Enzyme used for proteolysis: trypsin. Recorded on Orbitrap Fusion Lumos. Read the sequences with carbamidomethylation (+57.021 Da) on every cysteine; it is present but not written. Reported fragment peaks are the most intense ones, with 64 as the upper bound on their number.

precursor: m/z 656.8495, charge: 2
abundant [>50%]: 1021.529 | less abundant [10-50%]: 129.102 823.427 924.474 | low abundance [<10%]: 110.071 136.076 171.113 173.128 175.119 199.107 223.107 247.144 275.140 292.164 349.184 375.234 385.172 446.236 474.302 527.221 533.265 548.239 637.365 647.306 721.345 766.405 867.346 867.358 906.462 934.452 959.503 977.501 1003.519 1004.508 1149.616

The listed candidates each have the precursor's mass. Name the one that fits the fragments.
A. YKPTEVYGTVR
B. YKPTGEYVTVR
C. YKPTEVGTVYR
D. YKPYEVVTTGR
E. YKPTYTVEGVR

B, i.e. YKPTGEYVTVR.

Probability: 0.99
Peaks accounted for:
y9: 1021.529
y7: 823.427
y8: 924.474
y5: 637.365
Y immonium: 136.076
b2: 292.164
y10: 1149.616
internal PT-CO: 171.113
y1: 175.119
internal PT: 199.107
y9-NH3: 1004.508
y9-H2O: 1003.519
b2-NH3: 275.140
y3: 375.234
internal PTGEYV: 647.306
y6: 766.405
y4: 474.302
internal PTGE: 385.172
y8-H2O: 906.462